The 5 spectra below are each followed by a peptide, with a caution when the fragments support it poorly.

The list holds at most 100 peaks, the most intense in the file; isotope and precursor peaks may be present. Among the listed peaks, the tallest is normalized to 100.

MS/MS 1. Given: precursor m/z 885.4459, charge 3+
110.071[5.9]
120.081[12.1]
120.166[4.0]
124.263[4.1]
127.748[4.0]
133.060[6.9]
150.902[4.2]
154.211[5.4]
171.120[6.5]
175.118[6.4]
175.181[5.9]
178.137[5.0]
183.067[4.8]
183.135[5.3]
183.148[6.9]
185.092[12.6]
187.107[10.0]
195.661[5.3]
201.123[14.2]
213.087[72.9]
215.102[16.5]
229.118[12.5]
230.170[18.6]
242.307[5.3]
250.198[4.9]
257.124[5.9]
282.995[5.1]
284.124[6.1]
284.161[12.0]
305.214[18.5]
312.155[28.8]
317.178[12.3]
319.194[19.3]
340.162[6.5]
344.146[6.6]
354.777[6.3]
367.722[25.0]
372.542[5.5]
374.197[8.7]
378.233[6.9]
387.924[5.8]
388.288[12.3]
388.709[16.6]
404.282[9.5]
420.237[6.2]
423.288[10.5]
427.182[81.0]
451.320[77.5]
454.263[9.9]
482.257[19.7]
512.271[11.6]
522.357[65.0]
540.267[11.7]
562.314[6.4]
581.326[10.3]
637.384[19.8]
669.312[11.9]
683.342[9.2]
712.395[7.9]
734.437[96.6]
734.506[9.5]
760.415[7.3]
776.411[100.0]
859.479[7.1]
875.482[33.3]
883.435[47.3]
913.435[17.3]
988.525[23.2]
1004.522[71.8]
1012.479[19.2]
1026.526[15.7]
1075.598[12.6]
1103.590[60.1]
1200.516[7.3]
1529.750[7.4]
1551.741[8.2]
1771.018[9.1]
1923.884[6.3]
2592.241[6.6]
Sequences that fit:
1. [+304.2071]-GP[+15.9949]SVDVEVPDVDLEC[+45.9877]PDAK[+304.2071] | 30%
Peaks accounted for: 776.411 [b5] | 734.437 [y4] | 427.182 [internal PDVD] | 451.320 [y1] | 213.087 [internal PD] | 1004.522 [b7] | 522.357 [y2] | 1103.590 [b8] | 883.435 [y5] | 875.482 [b6] | 312.155 [internal VPD] | 367.722 [y4 2+] | 637.384 [y3] | 319.194 [y3 2+] | 1012.479 [y6] | 305.214 [cleaved tag] | 215.102 [internal VD] | 201.123 [internal VE-CO] | 185.092 [internal PD-CO] | 1075.598 [a8] | 229.118 [internal VE] | 669.312 [internal PDVDLE] | 540.267 [internal PDVDL] | 187.107 [internal SV] | 1551.741 [y11] | 344.146 [internal DVE] | 562.314 [b3] | 284.124 [internal PDA]

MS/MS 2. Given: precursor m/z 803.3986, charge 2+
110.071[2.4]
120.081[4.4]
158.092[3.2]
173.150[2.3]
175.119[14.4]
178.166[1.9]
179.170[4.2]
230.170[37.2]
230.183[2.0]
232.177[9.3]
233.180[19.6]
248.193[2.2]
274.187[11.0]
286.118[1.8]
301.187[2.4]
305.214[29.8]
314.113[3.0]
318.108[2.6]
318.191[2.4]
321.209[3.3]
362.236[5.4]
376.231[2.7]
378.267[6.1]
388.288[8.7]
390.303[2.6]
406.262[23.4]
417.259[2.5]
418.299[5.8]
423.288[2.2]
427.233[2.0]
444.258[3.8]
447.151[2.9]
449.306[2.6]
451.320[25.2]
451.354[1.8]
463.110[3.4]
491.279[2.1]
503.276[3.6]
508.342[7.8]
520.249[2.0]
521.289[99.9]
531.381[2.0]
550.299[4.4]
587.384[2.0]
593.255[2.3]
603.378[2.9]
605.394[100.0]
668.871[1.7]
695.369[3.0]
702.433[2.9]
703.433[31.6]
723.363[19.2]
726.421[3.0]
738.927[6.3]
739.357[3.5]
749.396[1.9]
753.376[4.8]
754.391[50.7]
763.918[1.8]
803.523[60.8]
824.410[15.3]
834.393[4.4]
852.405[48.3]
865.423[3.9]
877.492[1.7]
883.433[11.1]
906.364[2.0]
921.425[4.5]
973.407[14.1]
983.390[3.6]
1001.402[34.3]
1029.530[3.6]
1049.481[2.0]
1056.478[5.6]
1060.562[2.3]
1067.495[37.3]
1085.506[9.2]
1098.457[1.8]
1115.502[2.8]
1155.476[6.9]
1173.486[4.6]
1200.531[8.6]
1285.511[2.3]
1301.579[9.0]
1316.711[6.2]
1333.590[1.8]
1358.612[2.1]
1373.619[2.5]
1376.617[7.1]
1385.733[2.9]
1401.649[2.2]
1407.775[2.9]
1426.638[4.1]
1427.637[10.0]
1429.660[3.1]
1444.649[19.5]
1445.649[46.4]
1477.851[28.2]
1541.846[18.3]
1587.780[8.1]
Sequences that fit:
1. [+304.2071]-TDW[+15.9949]EC[+45.9877]PGK[+304.2071] | 40%
Peaks accounted for: 605.394 [y3] | 521.289 [b2] | 754.391 [y4] | 852.405 [b4] | 1067.495 [y6-H2O] | 1001.402 [b5] | 305.214 [cleaved tag] | 451.320 [y1] | 406.262 [b1] | 723.363 [b3] | 824.410 [a4] | 973.407 [a5] | 883.433 [y5] | 1085.506 [y6] | 1200.531 [y7] | 508.342 [y2] | 1155.476 [b7] | 378.267 [a1] | 834.393 [b4-H2O] | 865.423 [y5-H2O] | 503.276 [b2-H2O] | 983.390 [b5-H2O] | 695.369 [a3] | 447.151 [internal DW[+15.9949]E] | 318.108 [internal DW[+15.9949]] | 587.384 [y3-H2O] | 1098.457 [b6]

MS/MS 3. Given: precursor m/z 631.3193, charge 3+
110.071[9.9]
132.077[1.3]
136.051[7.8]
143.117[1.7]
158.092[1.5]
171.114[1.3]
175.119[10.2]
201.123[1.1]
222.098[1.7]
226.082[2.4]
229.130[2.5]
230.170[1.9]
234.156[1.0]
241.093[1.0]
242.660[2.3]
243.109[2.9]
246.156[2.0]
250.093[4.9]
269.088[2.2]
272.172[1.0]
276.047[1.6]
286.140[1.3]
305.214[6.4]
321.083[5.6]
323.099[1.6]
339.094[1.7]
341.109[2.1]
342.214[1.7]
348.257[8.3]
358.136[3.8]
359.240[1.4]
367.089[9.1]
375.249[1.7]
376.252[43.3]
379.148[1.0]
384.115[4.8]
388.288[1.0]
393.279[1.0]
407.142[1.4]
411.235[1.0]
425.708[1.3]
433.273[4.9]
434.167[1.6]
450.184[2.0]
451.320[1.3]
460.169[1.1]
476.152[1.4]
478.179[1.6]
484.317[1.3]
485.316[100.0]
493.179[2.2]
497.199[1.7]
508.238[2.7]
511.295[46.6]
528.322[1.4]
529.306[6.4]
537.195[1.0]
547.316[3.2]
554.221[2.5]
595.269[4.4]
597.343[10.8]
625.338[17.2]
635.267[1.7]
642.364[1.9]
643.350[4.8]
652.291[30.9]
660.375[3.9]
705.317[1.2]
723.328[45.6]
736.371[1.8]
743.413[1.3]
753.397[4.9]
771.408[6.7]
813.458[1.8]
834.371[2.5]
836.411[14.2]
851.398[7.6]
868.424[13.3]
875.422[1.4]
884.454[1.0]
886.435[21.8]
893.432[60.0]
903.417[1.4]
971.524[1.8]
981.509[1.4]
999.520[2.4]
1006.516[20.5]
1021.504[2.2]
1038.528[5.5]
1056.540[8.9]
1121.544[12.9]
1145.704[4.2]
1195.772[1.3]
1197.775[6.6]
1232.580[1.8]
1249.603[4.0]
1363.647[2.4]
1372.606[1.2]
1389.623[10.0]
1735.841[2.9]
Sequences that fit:
1. [+304.2071]-AH[+15.9949]NQDLGLAGSC[+45.9877]LAR | 40%
Peaks accounted for: 893.432 [y9] | 511.295 [b2-H2O] | 723.328 [y7] | 376.252 [b1] | 652.291 [y6] | 886.435 [b5] | 1006.516 [y10] | 625.338 [b3-H2O] | 836.411 [y8] | 868.424 [b5-H2O] | 1121.544 [y11] | 175.119 [y1] | 110.071 [imm H] | 1056.540 [b7] | 348.257 [a1] | 771.408 [b4] | 305.214 [cleaved tag] | 529.306 [b2] | 1038.528 [b7-H2O] | 753.397 [b4-H2O] | 643.350 [b3] | 595.269 [y5] | 1249.603 [y12] | 358.136 [internal NQD] | 243.109 [internal NQ] | 508.238 [y4] | 229.130 [y2-NH3] | 999.520 [b6] | 1363.647 [y13] | 246.156 [y2] | 1232.580 [y12-NH3] | 971.524 [a6] | 143.117 [internal LG-CO] | 342.214 [y3-NH3] | 635.267 [y6-NH3] | 158.092 [y1-NH3] | 875.422 [y9-H2O] | 981.509 [b6-H2O] | 359.240 [y3] | 407.142 [internal GSC[+45.9877]L] | 743.413 [a4] | 286.140 [internal DLG] | 171.114 [internal LG] | 705.317 [y7-H2O]

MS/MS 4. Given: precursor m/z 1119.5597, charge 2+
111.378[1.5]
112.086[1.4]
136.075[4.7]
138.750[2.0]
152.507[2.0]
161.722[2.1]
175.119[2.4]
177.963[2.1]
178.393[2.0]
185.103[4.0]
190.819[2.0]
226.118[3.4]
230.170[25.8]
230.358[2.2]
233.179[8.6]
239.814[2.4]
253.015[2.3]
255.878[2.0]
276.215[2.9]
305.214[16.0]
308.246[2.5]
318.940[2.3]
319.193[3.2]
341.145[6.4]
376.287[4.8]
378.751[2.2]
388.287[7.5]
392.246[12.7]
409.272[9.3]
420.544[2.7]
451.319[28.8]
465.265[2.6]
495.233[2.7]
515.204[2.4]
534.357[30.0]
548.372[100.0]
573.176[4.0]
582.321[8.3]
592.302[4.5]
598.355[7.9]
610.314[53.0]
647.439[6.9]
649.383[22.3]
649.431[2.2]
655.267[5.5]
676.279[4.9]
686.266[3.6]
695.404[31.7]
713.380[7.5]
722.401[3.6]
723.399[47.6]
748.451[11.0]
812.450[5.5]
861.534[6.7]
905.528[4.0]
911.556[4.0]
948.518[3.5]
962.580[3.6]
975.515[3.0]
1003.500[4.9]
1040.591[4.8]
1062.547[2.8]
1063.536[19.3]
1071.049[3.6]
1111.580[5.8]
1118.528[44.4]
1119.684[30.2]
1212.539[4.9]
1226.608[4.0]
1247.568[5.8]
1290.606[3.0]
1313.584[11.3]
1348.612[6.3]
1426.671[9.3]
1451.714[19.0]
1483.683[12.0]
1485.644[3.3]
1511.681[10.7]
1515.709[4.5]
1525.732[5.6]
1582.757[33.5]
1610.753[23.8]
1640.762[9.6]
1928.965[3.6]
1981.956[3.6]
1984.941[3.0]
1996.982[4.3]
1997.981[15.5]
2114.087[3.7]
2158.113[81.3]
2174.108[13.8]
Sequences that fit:
1. [+304.2071]-SW[+31.9898]LPQDC[+45.9877]TLVDM[+15.9949]K[+304.2071] | 40%
Peaks accounted for: 610.314 [b2] | 723.399 [b3] | 695.404 [a3] | 534.357 [y2-CH4SO] | 451.319 [y1] | 649.383 [y3-CH4SO] | 1063.536 [b6] | 1451.714 [y10-CH4SO] | 305.214 [cleaved tag] | 392.246 [b1] | 1313.584 [b8] | 748.451 [y4-CH4SO] | 1640.762 [b11] | 1426.671 [b9] | 582.321 [a2] | 598.355 [y2] | 713.380 [y3] | 861.534 [y5-CH4SO] | 341.145 [internal PQD] | 1111.580 [y7-CH4SO] | 1525.732 [b10] | 812.450 [y4] | 1212.539 [b7] | 1515.709 [y10] | 592.302 [b2-H2O] | 1226.608 [y8-CH4SO] | 962.580 [y6-CH4SO] | 948.518 [b5] | 1290.606 [y8]

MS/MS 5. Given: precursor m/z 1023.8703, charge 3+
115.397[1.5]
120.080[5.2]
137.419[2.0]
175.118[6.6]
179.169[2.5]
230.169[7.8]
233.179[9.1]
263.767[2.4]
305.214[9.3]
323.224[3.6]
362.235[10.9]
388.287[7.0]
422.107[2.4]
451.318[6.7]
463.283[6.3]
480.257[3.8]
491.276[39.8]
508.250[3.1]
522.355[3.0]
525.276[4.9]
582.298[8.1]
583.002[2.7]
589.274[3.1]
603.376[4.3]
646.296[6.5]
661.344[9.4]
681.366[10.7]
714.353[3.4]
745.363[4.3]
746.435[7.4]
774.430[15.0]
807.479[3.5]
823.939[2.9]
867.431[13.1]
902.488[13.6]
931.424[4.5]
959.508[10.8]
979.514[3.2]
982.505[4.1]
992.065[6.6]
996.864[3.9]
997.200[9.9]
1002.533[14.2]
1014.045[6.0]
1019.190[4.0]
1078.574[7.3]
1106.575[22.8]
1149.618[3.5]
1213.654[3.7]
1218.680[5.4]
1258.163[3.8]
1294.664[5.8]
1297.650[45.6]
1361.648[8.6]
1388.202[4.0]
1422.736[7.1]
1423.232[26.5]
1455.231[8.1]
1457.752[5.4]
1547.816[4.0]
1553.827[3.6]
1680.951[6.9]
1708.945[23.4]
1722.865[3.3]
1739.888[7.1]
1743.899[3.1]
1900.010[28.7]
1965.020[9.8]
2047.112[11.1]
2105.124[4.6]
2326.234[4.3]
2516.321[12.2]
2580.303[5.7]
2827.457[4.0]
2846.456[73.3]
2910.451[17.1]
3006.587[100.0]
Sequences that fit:
1. (+304.21)-GEP(+15.99)GLQGFP(+15.99)GK(+304.21)P(+15.99)GFLGEVGPP(+15.99)GM(+15.99)R | 55%
2. (+304.21)-GEP(+15.99)GLQGFP(+15.99)GK(+304.21)P(+15.99)GFLGEVGP(+15.99)P(+15.99)GMR | 15%
The site of the modification is ambiguous.
Peaks accounted for (best match): 1297.650 [y13-CH4SO] | 491.276 [b2] | 1900.010 [y16-CH4SO] | 1708.945 [b11] | 1106.575 [b8] | 774.430 [b5] | 1002.533 [p-CH4SO 3+] | 902.488 [b6] | 867.431 [y9-CH4SO] | 362.235 [b1] | 959.508 [b7] | 681.366 [y7-CH4SO] | 661.344 [b4] | 305.214 [cleaved tag] | 1361.648 [y13] | 582.298 [y6-CH4SO] | 746.435 [a5] | 1078.574 [a8] | 1680.951 [a11] | 175.118 [y1] | 646.296 [y6] | 463.283 [a2] | 120.080 [imm F] | 525.276 [y5-CH4SO] | 931.424 [y9] | 603.376 [internal P(+15.99)GK(+304.21)] | 745.363 [y7] | 982.505 [y16 2+] | 589.274 [y5]

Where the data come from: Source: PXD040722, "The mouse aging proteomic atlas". The sample originates from Mus musculus. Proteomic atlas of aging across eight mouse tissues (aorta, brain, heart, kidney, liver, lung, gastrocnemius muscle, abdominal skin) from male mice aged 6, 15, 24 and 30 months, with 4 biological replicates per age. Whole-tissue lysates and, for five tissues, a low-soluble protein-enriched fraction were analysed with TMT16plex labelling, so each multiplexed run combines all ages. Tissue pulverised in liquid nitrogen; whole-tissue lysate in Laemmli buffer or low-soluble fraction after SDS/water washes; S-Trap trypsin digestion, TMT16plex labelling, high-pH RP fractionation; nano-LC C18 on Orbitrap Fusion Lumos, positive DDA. The peptides come from proteins digested with trypsin. What were the spectra measured on? Orbitrap Fusion Lumos.